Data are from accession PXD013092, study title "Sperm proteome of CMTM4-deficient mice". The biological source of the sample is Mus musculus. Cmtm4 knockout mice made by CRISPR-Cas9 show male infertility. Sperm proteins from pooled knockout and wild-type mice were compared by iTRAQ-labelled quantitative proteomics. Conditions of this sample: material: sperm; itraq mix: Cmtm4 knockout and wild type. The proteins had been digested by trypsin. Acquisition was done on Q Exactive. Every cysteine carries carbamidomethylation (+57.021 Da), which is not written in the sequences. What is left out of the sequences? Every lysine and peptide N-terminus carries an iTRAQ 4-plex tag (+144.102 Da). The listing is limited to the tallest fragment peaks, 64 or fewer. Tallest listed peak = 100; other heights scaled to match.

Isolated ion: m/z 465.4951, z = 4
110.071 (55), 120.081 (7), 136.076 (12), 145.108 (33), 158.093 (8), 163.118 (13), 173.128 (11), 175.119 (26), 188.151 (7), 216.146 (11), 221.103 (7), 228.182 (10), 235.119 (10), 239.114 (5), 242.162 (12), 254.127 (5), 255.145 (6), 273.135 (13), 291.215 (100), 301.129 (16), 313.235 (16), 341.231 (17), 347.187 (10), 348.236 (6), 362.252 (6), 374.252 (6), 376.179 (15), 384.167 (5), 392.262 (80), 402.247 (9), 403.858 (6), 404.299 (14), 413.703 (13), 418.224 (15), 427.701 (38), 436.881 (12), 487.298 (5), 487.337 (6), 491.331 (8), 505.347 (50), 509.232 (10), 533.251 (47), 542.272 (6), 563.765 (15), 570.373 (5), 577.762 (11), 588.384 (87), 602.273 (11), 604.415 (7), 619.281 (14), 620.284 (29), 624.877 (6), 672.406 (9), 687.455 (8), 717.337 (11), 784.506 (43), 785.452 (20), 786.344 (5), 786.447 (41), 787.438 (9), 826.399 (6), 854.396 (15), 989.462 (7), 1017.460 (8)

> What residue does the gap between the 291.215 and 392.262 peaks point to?
Difference 101.047, in line with threonine (T) (residue mass 101.048).

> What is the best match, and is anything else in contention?
AMADSPHYHTVLTK
Estimated confidence: 90%
Also possible: none close

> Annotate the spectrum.
immonium H (110.071) | immonium Y (136.076) | tag ion (145.108) | a1 (188.151) | b1 (216.146) | int. HT-H2O (221.103) | int. PH (235.119) | int. HT (239.114) | int. HY-CO (273.135) | y1 (291.215) | int. HY (301.129) | b2 (347.187) | y2-H2O (374.252) | y2 (392.262) | b3 (418.224) | b7^2 (427.701) | y3-H2O (487.337) | y3 (505.347) | b8^2 (509.232) | b4 (533.251) | b9^2 (577.762) | b5-H2O (602.273) | y4 (604.415) | b10-H2O^2 (619.281) | b5 (620.284) | y5-H2O (687.455) | b6 (717.337) | a7 (826.399) | b7 (854.396) | a8 (989.462) | b8 (1017.460)

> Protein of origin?
Cystathionine beta-synthase (Cbs, Q91WT9), residues 56 to 69.

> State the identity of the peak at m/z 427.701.
That's b7^2 at m/z 427.701, in other words the first 7 residues (AMADSPH), charge 2+.